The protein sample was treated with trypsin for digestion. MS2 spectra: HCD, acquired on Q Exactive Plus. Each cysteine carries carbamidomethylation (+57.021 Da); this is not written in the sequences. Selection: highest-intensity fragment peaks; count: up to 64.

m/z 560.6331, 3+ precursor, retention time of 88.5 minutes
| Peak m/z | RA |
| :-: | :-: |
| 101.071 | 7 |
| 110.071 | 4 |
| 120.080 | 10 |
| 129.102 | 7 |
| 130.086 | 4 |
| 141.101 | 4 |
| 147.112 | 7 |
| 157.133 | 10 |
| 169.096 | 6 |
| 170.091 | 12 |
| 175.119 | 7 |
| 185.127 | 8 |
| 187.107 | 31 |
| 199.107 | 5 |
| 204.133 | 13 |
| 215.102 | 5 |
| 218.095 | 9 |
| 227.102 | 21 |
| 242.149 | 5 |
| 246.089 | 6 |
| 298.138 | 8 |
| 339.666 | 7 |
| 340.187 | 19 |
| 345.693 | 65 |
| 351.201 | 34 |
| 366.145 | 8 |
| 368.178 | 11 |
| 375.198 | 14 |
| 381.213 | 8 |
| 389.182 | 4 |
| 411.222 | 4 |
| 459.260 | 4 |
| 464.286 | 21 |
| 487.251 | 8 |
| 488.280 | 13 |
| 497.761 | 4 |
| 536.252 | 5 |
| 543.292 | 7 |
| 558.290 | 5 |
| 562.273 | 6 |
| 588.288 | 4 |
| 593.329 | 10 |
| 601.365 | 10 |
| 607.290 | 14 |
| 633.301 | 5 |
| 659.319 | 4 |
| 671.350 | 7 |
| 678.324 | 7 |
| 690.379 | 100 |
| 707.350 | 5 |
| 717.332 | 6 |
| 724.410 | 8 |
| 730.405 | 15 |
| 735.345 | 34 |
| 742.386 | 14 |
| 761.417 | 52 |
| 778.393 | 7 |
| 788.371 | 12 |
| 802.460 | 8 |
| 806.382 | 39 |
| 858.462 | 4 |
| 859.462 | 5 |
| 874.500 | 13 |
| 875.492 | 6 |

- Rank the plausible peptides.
  FAM(ox)LGAAGAIAPEIFGK (near certain)

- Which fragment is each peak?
  * 120.08 = immonium F
* 129.10 = y1-H2O
* 130.09 = y1-NH3
* 141.10 = int AP-CO
* 147.11 = y1
* 157.13 = int AI-CO
* 169.10 = int AP
* 185.13 = int AI
* 187.11 = y2-NH3
* 199.11 = int PE-CO
* 204.13 = y2
* 227.10 = int PE
* 242.15 = int LGA
* 298.14 = int APE
* 340.19 = int PEI
* 345.69 = y6 2+
* 351.20 = y3
* 366.15 = b3
* 381.21 = y7 2+
* 389.18 = int AM(ox)LG
* 411.22 = int IAPE
* 464.29 = y4
* 487.25 = int PEIF
* 536.25 = b5
* 543.29 = b6-CH4SO
* 593.33 = y5
* 607.29 = b6
* 671.35 = b8-CH4SO
* 678.32 = b7
* 690.38 = y6
* 707.35 = a8
* 717.33 = b8-H2O
* 735.35 = b8
* 742.39 = b9-CH4SO
* 761.42 = y7
* 778.39 = a9
* 788.37 = b9-H2O
* 806.38 = b9
* 874.50 = y8
Probably mixed in: NMSVEM(ox)LQELLAER/3 at m/z 560.28, with y1 175.12, b2 246.09, y3 375.20, y4 488.28, y5 601.37, y6 730.41, y7 858.46